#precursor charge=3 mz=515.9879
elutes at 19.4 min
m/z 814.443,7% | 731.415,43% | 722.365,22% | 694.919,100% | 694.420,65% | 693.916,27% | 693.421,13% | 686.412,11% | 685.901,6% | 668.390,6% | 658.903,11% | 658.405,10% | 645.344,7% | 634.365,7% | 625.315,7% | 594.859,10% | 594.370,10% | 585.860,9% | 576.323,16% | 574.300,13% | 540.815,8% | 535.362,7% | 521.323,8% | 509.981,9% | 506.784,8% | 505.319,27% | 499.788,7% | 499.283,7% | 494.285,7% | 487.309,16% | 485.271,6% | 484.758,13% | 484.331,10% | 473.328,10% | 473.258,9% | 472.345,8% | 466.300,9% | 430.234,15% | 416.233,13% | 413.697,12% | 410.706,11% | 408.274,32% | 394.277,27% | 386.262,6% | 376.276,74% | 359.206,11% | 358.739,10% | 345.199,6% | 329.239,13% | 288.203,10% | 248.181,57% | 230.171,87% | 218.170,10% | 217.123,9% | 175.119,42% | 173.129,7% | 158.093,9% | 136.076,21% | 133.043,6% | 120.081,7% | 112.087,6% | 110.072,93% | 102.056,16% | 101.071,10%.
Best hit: (tmt)-EK(tmt)VPEEK(tmt) 99%
PTMs: a TMT 6/10/11-plex tag on the N-terminus, a TMT 6/10/11-plex tag on K2 and a TMT 6/10/11-plex tag on K7; Precursor error: +2.3 ppm; Backbone bonds with an ion: 6 of 6; Measured neutral mass: 1544.942 Da; Order not shown by the fragments: none
Marked peaks:
- immonium E, 102.056
- cleaved tag, 230.171
- b_2^2, 358.739
- y_1, 376.276
- b_3^2, 408.274
- y_2-H2O, 487.309
- y_2, 505.319
- parent-H2O^3, 509.981
- b_5^2, 521.323
- y_6-NH3^2, 585.860
- y_6^2, 594.370
- y_3, 634.365
- y_4, 731.415

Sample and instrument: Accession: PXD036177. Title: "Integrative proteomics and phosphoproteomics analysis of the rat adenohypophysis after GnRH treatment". Source species: Rattus norvegicus. Recorded for this sample: material: adenohypophysis; multiplexed conditions: negative control and GnRH (gonadorelin) treated. For digestion, trypsin was used. Spectra were recorded on Q Exactive HF using HCD fragmentation.